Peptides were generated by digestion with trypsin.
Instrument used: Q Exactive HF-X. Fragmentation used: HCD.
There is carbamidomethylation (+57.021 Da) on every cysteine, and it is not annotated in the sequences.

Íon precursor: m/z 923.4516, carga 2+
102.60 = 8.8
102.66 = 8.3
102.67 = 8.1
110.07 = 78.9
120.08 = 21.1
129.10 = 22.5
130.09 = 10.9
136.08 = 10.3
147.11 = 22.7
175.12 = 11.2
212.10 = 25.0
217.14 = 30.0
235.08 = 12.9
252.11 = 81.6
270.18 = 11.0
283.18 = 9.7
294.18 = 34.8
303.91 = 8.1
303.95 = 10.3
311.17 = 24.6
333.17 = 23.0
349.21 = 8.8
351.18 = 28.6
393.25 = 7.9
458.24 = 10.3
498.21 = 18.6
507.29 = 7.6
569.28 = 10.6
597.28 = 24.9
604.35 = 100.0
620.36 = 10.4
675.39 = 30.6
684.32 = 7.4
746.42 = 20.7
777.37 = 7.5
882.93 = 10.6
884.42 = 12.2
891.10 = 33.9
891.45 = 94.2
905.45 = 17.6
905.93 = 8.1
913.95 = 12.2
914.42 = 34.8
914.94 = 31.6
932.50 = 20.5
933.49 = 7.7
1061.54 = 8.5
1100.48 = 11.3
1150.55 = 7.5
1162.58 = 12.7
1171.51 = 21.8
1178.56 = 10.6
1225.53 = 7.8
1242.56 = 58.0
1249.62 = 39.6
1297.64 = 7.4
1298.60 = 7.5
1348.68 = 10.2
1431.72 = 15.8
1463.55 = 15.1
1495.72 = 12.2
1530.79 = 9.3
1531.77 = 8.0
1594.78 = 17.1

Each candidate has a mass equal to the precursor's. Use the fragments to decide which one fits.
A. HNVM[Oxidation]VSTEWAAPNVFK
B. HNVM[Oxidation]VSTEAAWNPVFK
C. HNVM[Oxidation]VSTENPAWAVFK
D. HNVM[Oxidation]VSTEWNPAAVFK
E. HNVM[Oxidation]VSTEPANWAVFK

A, sequence HNVM[Oxidation]VSTEWAAPNVFK. The b and y ion matches total 22 for A, 17 for B, 15 for C, 17 for D and 15 for E.

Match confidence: very strong
Identified fragments:
m/z 604.35: y5
m/z 252.11: b2
m/z 110.07: immonium H
m/z 1242.56: b11
m/z 1249.62: y11
m/z 294.18: y2
m/z 914.94: p-NH3^2
m/z 675.39: y6
m/z 351.18: b3
m/z 212.10: internal PN
m/z 597.28: b5
m/z 311.17: internal PNV
m/z 333.17: b3-H2O
m/z 147.11: y1
m/z 129.10: y1-H2O
m/z 1171.51: b10
m/z 120.08: immonium F
m/z 746.42: y7
m/z 932.50: y8
m/z 498.21: b4
m/z 1594.78: y14
m/z 1431.72: y13-CH4SO
m/z 235.08: b2-NH3
m/z 1162.58: y10
m/z 1495.72: y13
m/z 1100.48: b9
m/z 130.09: y1-NH3
m/z 1178.56: b11-CH4SO
m/z 569.28: a5
m/z 458.24: y8-NH3^2
m/z 1348.68: y12
m/z 1530.79: y14-CH4SO
m/z 1061.54: y9
m/z 393.25: y3
m/z 1225.53: b11-NH3
m/z 507.29: y4
m/z 684.32: b6